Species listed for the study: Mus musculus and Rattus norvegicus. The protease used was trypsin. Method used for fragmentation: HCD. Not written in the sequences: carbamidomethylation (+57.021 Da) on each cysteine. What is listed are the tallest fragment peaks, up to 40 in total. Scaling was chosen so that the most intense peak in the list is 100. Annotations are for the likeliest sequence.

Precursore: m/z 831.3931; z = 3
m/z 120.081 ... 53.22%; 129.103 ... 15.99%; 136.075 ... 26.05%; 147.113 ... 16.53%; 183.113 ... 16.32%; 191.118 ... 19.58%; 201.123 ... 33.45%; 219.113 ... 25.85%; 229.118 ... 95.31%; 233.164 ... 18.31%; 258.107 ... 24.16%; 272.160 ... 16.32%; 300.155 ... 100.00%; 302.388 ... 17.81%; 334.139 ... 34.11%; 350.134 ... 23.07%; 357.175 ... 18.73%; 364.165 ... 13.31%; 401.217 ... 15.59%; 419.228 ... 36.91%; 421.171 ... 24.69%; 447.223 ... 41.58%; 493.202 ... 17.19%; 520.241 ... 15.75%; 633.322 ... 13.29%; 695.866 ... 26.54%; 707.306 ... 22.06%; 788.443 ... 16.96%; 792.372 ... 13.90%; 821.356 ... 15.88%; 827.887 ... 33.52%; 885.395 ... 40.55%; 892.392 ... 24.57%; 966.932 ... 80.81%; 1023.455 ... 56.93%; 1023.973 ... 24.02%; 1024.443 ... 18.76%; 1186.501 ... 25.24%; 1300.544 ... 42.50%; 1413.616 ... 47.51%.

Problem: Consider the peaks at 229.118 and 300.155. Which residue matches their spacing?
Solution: For a gap of 71.037, the match is alanine (A), with residue mass 71.037.

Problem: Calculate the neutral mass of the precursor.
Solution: It comes to 2491.157 Da, via (m/z − 1.00728) × 3.

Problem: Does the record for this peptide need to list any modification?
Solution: No modifications to list.

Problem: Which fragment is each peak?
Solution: y1 +K 147.11; y3 +GC 364.17; y4 +E 493.20; y7 +GRD 821.36; y8 +A 892.39; y9 +M 1023.46; y10 +Y 1186.50; y11 +N 1300.54; y12 +L 1413.62; y12^2 707.31; y14^2 +AV 792.37; y15^2 +A 827.89; y16^2 +D 885.40; y17^2 +Y 966.93; b2 +LD 229.12; b3 +A 300.16; b4 +F 447.22; y1-H2O 129.10; a2 201.12; a3 272.16; a4 419.23; internal-AF-CO 191.12; internal-AF 219.11; internal-DAA 258.11; internal-DAF 334.14; internal-YDA 350.13; internal-DAAV 357.18; internal-YDAA 421.17; F immonium 120.08; Y immonium 136.08; y9 M+1 1024.44

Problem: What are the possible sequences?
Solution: LDAFIYDAAVLNYMAGRDEGCK 0.99

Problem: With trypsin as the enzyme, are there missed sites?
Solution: 1 altogether: after R17.